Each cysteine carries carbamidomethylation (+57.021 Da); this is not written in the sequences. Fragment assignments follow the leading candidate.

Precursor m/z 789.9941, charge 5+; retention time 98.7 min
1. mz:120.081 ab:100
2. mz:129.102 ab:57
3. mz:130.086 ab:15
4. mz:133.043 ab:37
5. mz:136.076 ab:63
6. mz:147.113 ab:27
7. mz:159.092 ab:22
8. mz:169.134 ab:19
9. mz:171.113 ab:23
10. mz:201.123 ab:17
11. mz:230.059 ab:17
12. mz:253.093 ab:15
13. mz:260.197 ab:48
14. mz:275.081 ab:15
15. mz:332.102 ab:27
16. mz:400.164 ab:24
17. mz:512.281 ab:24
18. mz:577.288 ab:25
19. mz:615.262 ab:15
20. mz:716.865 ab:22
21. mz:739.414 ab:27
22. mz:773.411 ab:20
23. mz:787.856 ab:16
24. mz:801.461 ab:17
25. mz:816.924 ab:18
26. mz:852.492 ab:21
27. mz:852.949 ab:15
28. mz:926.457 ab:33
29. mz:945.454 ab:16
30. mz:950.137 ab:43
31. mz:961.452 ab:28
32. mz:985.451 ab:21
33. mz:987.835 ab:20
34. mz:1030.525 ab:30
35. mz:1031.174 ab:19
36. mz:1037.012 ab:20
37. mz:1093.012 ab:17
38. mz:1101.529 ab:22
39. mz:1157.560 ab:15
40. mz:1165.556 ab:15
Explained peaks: 129.102 y1-H2O; 950.137 y27^3+; 133.043 immonium C(cam); 926.457 y26^3+; 1030.525 y19^2+; 147.113 y1; 171.113 b2; 716.865 y12^2+; 985.451 b9; 773.411 y13^2+; 987.835 y28^3+; 816.924 y14^2+; 801.461 y6; 1157.560 b23^2+; 615.262 b6; 130.086 y1-NH3
What it could be:
  LGDDVDLEQIAAESHGHVGADLASLCSEAALQQIREK - fairly confident, 90%
PTMs: only the fixed ones; Calculated monoisotopic mass: 3944.9174 Da; Intensity explained: 40%; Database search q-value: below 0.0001; Source protein: vesicle-fusing ATPase (LOC113505390, A0A7E5WSU8); Protein positions: 389-425; Taxon: Trichoplusia ni; Measured neutral mass: 3944.934 Da; Order taken from the database: L1-G2, D3-D6, L7-Q9, A12-V18, G19-A23, C26-L31, Q32-E36

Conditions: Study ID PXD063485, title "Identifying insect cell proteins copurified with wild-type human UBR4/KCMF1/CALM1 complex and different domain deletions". The sample comes from Trichoplusia ni. Sample details: strain: High Five cells; material: purified recombinant human UBR4/KCMF1/CALM1 complex with copurified insect proteins; extract: HisTrap affinity and size-exclusion purification. Proteolysis: trypsin. The instrument in this experiment was Orbitrap Exploris 480; ions were fragmented by HCD.